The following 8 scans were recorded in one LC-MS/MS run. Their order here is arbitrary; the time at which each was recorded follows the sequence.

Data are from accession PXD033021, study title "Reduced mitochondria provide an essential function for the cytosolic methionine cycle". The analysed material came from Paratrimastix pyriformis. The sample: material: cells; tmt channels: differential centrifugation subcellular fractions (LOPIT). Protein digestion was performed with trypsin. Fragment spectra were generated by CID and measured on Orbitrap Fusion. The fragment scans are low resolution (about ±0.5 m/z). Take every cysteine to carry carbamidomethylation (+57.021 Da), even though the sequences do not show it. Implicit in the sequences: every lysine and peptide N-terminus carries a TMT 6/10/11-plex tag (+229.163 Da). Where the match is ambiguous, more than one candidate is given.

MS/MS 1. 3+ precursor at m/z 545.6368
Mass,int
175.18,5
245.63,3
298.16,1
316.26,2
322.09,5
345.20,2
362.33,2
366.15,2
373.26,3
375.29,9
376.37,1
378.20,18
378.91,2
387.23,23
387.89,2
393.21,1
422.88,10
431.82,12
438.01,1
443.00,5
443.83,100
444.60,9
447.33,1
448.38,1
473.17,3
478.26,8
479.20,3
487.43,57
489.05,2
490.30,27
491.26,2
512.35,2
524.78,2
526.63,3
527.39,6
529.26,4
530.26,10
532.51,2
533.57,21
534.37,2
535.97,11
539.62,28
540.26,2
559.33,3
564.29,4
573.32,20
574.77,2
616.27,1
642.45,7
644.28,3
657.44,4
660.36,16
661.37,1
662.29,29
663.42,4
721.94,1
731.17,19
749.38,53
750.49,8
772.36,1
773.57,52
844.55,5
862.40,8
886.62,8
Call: DITTLLSDGPAFR (very strong)
Assignments: 175.18: y1, 490.30: y4, 245.63: y4++, 662.29: y6, 749.38: y7, 862.40: y8, 431.82: y8++, 559.33: b3, 660.36: b4, 773.57: b5, 387.23: b5++, 886.62: b6, 443.83: b6++, 487.43: b7++, 573.32: b9++, 657.44: b11++, 731.17: b12++, 529.26: y5-H2O, 644.28: y6-H2O, 422.88: y8-H2O++, 642.45: b4-H2O, 478.26: b7-H2O++, 535.97: b8-H2O++, 564.29: b9-H2O++, 375.29: y7++ or y3-H2O, 539.62: precursor-H2O+++, 491.26: y4 iso1, 661.37: b4 iso1, 663.42: y6 iso1, 750.49: y7 iso1
RT: 134.9 min

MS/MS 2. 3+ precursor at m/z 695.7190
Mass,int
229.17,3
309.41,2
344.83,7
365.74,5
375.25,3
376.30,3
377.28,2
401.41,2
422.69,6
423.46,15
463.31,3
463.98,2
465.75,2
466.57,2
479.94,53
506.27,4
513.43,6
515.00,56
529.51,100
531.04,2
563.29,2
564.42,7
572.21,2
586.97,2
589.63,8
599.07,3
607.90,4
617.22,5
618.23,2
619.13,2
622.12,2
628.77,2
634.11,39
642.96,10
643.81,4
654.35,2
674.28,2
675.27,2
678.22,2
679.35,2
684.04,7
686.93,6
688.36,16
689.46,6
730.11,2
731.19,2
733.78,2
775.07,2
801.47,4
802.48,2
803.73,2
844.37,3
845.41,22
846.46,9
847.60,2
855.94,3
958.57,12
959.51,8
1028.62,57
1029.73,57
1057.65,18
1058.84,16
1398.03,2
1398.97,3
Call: QCVIDIVPSPQMITVR (very strong)
Assignments: 375.25: y3, 844.37: y7, 422.69: y7++, 1028.62: y9, 515.00: y9++, 564.42: y10++, 617.22: b3, 845.41: b5, 423.46: b5++, 958.57: b6, 479.94: b6++, 1057.65: b7, 529.51: b7++, 618.23: b3 iso1, 846.46: b5 iso1, 959.51: b6 iso1
RT: 132.5 min

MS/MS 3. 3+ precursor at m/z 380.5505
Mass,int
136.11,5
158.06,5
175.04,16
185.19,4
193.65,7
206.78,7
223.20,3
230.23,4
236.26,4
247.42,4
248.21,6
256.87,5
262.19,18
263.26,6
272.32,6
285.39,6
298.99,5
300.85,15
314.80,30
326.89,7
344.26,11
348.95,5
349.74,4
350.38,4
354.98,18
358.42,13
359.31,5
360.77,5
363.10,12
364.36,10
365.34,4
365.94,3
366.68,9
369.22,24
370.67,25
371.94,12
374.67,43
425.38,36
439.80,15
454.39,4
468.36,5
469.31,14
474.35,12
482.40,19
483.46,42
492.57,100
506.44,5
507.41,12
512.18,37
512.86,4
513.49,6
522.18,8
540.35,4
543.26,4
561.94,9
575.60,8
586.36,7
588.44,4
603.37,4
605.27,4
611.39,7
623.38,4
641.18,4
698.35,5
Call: RLESYSR (very strong)
Assignments: 175.04: y1, 262.19: y2, 425.38: y3, 512.18: y4, 641.18: y5, 314.80: b3++, 358.42: b4++, 439.80: b5++, 483.46: b6++, 482.40: b2-NH3, 474.35: b6-H2O++, 374.67: precursor-H2O+++, 136.11: imm(Y)
RT: 35.8 min

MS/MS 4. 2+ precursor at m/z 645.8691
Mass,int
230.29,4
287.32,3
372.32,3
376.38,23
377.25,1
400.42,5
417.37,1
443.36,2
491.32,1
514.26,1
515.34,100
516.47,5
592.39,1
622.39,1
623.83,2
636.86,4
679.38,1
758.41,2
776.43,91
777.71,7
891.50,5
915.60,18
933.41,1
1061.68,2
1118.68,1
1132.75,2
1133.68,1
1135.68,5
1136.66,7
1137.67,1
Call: GIDPSTDK (very strong)
Assignments: 376.38: y1, 491.32: y2, 592.39: y3, 776.43: y5, 891.50: y6, 287.32: b1, 400.42: b2, 515.34: b3, 915.60: b7, 758.41: y5-H2O, 372.32: a2, 636.86: precursor-H2O++, 377.25: y1 iso1, 516.47: b3 iso1
RT: 63.9 min

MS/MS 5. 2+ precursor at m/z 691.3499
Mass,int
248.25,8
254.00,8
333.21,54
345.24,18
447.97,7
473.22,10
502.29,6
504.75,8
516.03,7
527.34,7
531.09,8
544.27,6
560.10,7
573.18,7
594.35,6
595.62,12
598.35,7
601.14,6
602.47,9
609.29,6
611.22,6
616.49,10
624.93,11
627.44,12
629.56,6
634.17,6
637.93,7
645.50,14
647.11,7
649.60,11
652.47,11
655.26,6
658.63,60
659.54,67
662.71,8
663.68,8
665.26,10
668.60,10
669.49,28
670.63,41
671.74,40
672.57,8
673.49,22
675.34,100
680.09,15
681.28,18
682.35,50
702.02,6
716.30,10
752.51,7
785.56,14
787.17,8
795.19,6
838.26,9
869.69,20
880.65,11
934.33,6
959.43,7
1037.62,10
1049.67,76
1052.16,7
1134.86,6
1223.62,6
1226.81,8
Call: DQATAAFDGTR (very strong)
Assignments: 333.21: y3, 838.26: y8, 1037.62: y10, 345.24: b1, 473.22: b2, 544.27: b3, 645.50: b4, 716.30: b5, 934.33: b7, 1049.67: b8, 527.34: b3-NH3, 627.44: b4-H2O, 682.35: precursor-H2O++
RT: 60.4 min

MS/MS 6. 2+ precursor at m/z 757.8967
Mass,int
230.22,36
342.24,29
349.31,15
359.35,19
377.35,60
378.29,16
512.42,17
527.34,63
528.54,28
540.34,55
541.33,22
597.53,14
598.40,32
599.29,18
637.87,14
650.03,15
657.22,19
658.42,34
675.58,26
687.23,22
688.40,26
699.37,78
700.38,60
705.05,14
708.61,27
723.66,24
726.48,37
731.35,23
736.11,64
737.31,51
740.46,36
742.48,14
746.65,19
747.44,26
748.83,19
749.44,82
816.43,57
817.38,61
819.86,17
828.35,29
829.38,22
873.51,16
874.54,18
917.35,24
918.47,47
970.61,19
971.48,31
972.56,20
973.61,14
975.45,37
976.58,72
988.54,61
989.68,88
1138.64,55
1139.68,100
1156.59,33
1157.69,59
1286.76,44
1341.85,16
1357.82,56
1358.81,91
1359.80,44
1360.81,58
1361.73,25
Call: FYFETAPAPSR (very strong)
Assignments: 359.35: y3, 527.34: y5, 598.40: y6, 699.37: y7, 828.35: y8, 975.45: y9, 1138.64: y10, 377.35: b1, 540.34: b2, 816.43: b4, 917.35: b5, 988.54: b6, 1156.59: b8, 342.24: y3-NH3, 970.61: b6-H2O, 349.31: a1, 512.42: a2, 748.83: precursor-H2O++, 378.29: b1 iso1, 541.33: b2 iso1
RT: 100.1 min

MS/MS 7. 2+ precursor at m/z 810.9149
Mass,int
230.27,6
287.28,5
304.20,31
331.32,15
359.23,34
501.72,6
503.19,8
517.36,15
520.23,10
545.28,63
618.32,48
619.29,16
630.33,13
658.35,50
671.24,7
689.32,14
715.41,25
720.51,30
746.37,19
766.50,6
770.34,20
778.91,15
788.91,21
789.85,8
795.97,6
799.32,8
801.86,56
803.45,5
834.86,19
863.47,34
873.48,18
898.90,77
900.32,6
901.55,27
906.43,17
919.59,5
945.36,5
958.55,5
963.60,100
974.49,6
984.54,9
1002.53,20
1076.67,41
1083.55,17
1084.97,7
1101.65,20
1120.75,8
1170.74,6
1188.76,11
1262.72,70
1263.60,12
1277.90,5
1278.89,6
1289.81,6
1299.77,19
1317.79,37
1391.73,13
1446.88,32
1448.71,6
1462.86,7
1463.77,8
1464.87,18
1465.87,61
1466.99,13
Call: EWIGWTVSEER (very strong)
Assignments: 304.20: y2, 520.23: y4, 720.51: y6, 906.43: y7, 963.60: y8, 1076.67: y9, 1262.72: y10, 359.23: b1, 545.28: b2, 658.35: b3, 715.41: b4, 901.55: b5, 1002.53: b6, 1101.65: b7, 1188.76: b8, 1317.79: b9, 1446.88: b10, 287.28: y2-NH3, 503.19: y4-NH3, 945.36: y8-H2O, 984.54: b6-H2O, 1083.55: b7-H2O, 1170.74: b8-H2O, 1299.77: b9-H2O, 331.32: a1, 517.36: a2, 630.33: a3, 873.48: a5, 974.49: a6, 1289.81: a9, 801.86: precursor-H2O++, 1263.60: y10 iso1
RT: 114.1 min

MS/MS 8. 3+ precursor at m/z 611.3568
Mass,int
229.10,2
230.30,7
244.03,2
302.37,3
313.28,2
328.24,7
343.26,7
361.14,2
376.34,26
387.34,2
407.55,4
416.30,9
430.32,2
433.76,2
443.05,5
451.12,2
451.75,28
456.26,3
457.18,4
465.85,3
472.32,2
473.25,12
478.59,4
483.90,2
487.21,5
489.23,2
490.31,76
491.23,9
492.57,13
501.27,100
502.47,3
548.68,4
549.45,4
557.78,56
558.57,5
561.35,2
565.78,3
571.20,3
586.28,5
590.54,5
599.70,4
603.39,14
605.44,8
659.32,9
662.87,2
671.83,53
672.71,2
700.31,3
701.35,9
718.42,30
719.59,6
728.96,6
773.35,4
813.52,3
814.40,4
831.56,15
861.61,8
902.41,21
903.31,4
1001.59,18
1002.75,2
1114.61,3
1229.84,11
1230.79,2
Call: ISTQNEVLDLNK (very strong)
Assignments: 376.34: y1, 490.31: y2, 603.39: y3, 302.37: y3++, 718.42: y4, 831.56: y5, 416.30: y5++, 465.85: y6++, 343.26: b1, 430.32: b2, 659.32: b4, 773.35: b5, 902.41: b6, 451.75: b6++, 1001.59: b7, 501.27: b7++, 1114.61: b8, 557.78: b8++, 1229.84: b9, 671.83: b10++, 728.96: b11++, 472.32: y2-H2O, 473.25: y2-NH3, 813.52: y5-H2O, 662.87: b10-H2O++, 491.23: y2 iso1, 719.59: y4 iso1, 903.31: b6 iso1, 1002.75: b7 iso1, 1230.79: b9 iso1
RT: 103.0 min